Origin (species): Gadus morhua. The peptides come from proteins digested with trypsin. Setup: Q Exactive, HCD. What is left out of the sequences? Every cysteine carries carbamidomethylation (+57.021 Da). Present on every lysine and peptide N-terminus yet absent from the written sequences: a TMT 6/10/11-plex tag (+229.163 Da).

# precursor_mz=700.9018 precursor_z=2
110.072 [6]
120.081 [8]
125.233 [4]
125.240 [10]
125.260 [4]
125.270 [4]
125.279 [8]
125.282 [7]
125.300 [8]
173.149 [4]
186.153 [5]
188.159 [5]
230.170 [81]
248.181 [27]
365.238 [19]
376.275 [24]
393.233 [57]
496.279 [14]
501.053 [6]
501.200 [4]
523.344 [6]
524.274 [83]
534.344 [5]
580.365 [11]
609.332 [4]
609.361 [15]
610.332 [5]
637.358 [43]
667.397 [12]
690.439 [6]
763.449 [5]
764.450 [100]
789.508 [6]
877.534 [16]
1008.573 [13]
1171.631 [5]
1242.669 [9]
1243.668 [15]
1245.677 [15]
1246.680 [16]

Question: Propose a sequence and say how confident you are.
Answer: YMLPSGFK
P(correct): 0.99

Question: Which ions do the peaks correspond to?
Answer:
- 764.450: y5
- 524.274: b2
- 230.170: tag ion
- 393.233: b1
- 637.358: b3
- 376.275: y1
- 365.238: a1
- 877.534: y6
- 609.361: a3
- 496.279: a2
- 1008.573: y7
- 667.397: y4
- 580.365: y3
- 120.081: F immonium
- 523.344: y2

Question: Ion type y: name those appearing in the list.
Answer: y1, y2, y3, y4, y5, y6 and y7.